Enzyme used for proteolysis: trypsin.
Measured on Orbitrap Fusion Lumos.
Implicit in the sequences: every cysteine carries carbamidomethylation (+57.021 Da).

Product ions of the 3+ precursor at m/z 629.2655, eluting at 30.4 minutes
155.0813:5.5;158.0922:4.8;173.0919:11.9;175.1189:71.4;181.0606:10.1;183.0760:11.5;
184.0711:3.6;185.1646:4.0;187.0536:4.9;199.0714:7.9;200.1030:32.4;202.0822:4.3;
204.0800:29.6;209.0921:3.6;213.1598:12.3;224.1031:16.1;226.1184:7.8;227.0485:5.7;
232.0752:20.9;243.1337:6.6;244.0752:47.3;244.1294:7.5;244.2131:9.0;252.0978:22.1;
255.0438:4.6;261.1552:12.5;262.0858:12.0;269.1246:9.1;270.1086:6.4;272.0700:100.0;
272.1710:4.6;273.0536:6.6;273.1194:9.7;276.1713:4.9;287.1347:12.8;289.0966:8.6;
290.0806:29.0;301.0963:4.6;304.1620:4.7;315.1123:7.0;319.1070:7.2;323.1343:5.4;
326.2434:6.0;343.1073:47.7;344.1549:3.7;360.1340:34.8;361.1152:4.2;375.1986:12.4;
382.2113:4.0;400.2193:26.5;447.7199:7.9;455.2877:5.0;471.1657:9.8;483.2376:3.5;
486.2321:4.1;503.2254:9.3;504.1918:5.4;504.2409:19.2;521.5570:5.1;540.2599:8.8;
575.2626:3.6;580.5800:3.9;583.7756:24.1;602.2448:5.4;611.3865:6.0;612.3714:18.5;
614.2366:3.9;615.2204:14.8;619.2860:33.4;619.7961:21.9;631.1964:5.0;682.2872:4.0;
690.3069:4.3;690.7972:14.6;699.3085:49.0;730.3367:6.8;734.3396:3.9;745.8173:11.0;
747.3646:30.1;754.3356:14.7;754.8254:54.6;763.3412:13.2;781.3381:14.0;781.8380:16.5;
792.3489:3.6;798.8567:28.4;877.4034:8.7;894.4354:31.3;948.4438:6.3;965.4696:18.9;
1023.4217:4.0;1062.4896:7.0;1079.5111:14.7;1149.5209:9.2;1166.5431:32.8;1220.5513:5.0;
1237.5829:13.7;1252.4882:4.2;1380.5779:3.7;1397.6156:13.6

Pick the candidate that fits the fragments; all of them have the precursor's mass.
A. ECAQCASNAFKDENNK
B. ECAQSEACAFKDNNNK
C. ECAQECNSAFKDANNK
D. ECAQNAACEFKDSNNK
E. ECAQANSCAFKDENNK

Result: A, ECAQCASNAFKDENNK.

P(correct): 99%
Fragment matches: int(SN-H2O) (184.07), int(AQ) (200.10), int(SN) (202.08), int(CA-CO) (204.08), int(CA) (232.08), y2-NH3 (244.13), y2 (261.16), a2 (262.09), b2-H2O (272.07), int(ASN) (273.12), int(FK) (276.17), int(QC) (289.10), b2 (290.08), int(CAS-H2O) (301.10), int(CAS) (319.11), b3-H2O (343.11), int(ASNA) (344.15), int(CAQ) (360.13), b3 (361.12), y3 (375.20), y7++ (447.72), b4-H2O (471.17), y8++ (483.24), y4-H2O (486.23), y4 (504.24), y9++ (540.26), y10-NH3++ (575.26), y10++ (583.78), y5-NH3 (602.24), b5-H2O (631.20), y12-H2O++ (690.31), y12-NH3++ (690.80), y12++ (699.31), y6-NH3 (730.34), y6 (747.36), y13-H2O++ (754.34), y13-NH3++ (754.83), y13++ (763.34), y14++ (798.86), y7-NH3 (877.40), y7 (894.44), y8-NH3 (948.44), y8 (965.47), y9-NH3 (1062.49), y9 (1079.51), y10-NH3 (1149.52), y10 (1166.54), y11-NH3 (1220.55), y11 (1237.58), y12-NH3 (1380.58), y12 (1397.62)